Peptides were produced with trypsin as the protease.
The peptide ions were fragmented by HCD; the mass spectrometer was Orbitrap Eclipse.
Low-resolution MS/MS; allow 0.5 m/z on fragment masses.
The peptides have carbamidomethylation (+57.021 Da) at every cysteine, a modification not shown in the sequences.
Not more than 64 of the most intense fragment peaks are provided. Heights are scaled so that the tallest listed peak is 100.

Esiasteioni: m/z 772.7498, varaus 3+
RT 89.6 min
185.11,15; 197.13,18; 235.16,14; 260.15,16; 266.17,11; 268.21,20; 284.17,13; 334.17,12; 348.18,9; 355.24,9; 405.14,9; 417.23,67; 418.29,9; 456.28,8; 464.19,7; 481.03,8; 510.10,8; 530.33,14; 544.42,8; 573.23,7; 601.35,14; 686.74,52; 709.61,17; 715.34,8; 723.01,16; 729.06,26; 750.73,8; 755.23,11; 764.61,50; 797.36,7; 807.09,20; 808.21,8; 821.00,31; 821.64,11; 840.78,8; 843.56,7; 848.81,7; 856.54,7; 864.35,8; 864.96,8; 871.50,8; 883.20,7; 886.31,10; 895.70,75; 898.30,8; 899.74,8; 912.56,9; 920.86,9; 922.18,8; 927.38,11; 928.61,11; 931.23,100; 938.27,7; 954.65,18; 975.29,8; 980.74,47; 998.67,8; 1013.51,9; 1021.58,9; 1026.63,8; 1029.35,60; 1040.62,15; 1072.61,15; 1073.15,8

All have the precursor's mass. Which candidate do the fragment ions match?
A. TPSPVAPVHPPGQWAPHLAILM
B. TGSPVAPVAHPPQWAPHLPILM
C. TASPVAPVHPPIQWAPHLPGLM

Option C, TASPVAPVHPPIQWAPHLPGLM. b and y ions matched to peaks: 1 for A, 5 for B and 16 for C.

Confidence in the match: very strong
Interpreted peaks: 417.23 -> y4, 530.33 -> y5 +L, 334.17 -> y6(2+) +H, 764.61 -> y7 +P, 1021.58 -> y9 +WA, 729.06 -> y13(2+), 797.36 -> y14(2+) +H, 895.70 -> y16(2+) +PV, 931.23 -> y17(2+) +A, 980.74 -> y18(2+) +V, 1029.35 -> y19(2+) +P, 686.74 -> y19(3+), 1072.61 -> y20(2+) +S, 260.15 -> b3 +TAS, 456.28 -> b5 +PV, 418.29 -> y4 iso1